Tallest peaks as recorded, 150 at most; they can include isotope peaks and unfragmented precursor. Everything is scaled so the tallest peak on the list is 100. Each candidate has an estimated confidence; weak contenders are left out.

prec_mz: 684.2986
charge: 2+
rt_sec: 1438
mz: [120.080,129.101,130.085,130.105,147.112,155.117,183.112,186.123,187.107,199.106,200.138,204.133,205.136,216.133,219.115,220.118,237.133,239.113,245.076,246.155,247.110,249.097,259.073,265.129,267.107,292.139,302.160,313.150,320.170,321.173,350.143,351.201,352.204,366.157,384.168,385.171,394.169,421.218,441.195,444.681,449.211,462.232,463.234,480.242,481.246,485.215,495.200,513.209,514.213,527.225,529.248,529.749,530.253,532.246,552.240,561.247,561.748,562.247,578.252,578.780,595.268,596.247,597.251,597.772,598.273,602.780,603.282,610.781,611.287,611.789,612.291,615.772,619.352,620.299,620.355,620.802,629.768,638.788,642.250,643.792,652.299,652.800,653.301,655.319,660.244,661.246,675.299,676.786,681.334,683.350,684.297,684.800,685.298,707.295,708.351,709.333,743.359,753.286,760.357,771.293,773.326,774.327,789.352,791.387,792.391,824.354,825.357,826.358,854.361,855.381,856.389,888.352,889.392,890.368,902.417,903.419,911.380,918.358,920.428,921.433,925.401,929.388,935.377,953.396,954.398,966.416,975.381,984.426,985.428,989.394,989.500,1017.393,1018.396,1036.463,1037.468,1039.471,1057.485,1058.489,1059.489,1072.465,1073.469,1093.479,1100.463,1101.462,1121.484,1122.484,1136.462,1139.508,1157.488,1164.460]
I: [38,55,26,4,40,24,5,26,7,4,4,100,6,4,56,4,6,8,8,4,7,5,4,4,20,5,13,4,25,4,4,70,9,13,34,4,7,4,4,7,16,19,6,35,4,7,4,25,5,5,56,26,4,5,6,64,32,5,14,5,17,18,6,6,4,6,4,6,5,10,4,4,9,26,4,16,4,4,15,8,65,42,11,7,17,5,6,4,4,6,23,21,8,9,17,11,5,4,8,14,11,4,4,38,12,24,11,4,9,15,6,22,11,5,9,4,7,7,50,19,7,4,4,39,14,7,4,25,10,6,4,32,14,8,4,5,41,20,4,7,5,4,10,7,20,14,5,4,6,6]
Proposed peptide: M[+15.9949]VHEM[+15.9949]IDEFGK, probability 99%
Formula: C58H90N14O20S2; Theoretical neutral mass: 1366.5897 Da; Taxon: Flavobacterium johnsoniae; Observed mass: 1366.583 Da
Identified fragments: 147.11 -> y1 | 204.13 -> y2 | 351.20 -> y3 | 480.24 -> y4 | 595.27 -> y5 | 708.35 -> y6 | 855.38 -> y7 | 984.43 -> y8 | 1121.48 -> y9 | 561.25 -> y9^2+ | 610.78 -> y10^2+ | 247.11 -> b2 | 384.17 -> b3 | 513.21 -> b4 | 660.24 -> b5 | 773.33 -> b6 | 888.35 -> b7 | 444.68 -> b7^2+ | 1017.39 -> b8 | 1164.46 -> b9 | 129.10 -> y1-H2O | 130.09 -> y1-NH3 | 186.12 -> y2-H2O | 187.11 -> y2-NH3 | 462.23 -> y4-H2O | 791.39 -> y7-CH4SO | 920.43 -> y8-CH4SO | 966.42 -> y8-H2O | 1057.49 -> y9-CH4SO | 529.25 -> y9-CH4SO^2+ | 552.24 -> y9-H2O^2+ | 578.78 -> y10-CH4SO^2+ | 183.11 -> b2-CH4SO | 320.17 -> b3-CH4SO | 366.16 -> b3-H2O | 449.21 -> b4-CH4SO | 495.20 -> b4-H2O | 596.25 -> b5-CH4SO | 709.33 -> b6-CH4SO | 824.35 -> b7-CH4SO | 953.40 -> b8-CH4SO | 1100.46 -> b9-CH4SO | 1157.49 -> b10-CH4SO | 219.12 -> a2 | 485.22 -> a4 | 989.39 -> a8 | 1136.46 -> a9 | 652.30 -> parent-CH4SO^2+ | 675.30 -> parent-H2O^2+ | 684.30 -> parent^2+ | 237.13 -> internal VH | 239.11 -> internal HE-CO | 245.08 -> internal DE | 249.10 -> internal HE-H2O | 267.11 -> internal HE | 527.23 -> internal HEM[+15.9949]I | 120.08 -> F immonium | 130.11 -> y1-H2O isotope | 205.14 -> y2 isotope | 220.12 -> a2 isotope | 321.17 -> b3-CH4SO isotope | 352.20 -> y3 isotope | 385.17 -> b3 isotope | 463.23 -> y4-H2O isotope | 481.25 -> y4 isotope | 514.21 -> b4 isotope | 529.75 -> y9-CH4SO^2+ isotope | 530.25 -> y9-CH4SO^2+ 2nd isotope | 561.75 -> y9^2+ isotope | 562.25 -> y9^2+ 2nd isotope | 597.25 -> b5-CH4SO isotope | 611.29 -> y10^2+ isotope | 652.80 -> parent-CH4SO^2+ isotope | 653.30 -> parent-CH4SO^2+ 2nd isotope | 661.25 -> b5 isotope | 684.80 -> parent^2+ isotope | 685.30 -> parent^2+ 2nd isotope | 774.33 -> b6 isotope | 792.39 -> y7-CH4SO isotope | 825.36 -> b7-CH4SO isotope | 826.36 -> b7-CH4SO 2nd isotope | 856.39 -> y7 isotope | 921.43 -> y8-CH4SO isotope | 954.40 -> b8-CH4SO isotope | 985.43 -> y8 isotope | 1018.40 -> b8 isotope | 1058.49 -> y9-CH4SO isotope | 1059.49 -> y9-CH4SO 2nd isotope | 1101.46 -> b9-CH4SO isotope | 1122.48 -> y9 isotope

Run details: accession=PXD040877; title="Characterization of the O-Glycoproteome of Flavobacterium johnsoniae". The sample is from Flavobacterium johnsoniae UW101. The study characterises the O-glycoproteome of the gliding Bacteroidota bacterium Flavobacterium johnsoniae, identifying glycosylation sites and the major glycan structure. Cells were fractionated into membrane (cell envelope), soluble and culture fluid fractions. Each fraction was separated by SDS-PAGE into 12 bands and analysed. Sample conditions: strain: UW101; material: soluble fraction; extract: SDS-PAGE gel bands, trypsin digest. Proteins were proteolysed with trypsin. The data come from Orbitrap Fusion Lumos.